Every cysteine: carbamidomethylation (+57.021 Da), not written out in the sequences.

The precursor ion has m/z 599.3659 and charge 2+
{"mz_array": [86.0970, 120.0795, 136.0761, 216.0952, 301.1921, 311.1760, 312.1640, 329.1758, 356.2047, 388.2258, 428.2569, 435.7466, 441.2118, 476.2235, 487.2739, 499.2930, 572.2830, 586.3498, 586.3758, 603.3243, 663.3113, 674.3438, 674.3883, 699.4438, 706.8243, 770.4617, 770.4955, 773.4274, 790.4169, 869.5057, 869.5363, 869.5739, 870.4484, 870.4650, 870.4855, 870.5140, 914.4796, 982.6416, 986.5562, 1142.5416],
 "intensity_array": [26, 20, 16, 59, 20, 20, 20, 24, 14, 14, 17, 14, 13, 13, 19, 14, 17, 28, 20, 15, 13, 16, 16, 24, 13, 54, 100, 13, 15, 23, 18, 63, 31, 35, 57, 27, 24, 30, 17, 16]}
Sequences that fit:
1. NTLVAIVVGVGR (99%)
PTMs: none
Elemental formula: C53H96N16O15
Theoretical neutral mass: 1196.7241 Da
Bonds covered: 6 of 11
Protein match: Peptidyl-prolyl cis-trans isomerase FKBP10 (FKBP10, Q96AY3)
Position in protein: 86-97
Species: Homo sapiens
Peak assignments:
| m/z | ion |
|---|---|
| 388.2258 | y4 |
| 586.3758 | y6 |
| 699.4438 | y7 |
| 770.4955 | y8 |
| 869.5739 | y9 |
| 982.6416 | y10 |
| 216.0952 | b2 |
| 329.1758 | b3 |
| 428.2569 | b4 |
| 499.2930 | b5 |
| 311.1760 | b3-H2O |
| 301.1921 | a3 |
| 86.0970 | L/I immonium |

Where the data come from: Organism(s): Homo sapiens. The sample: material: induced pluripotent stem cells; strain: 32R1-P32. Proteolytic enzyme: trypsin. The spectra were recorded on TripleTOF 5600.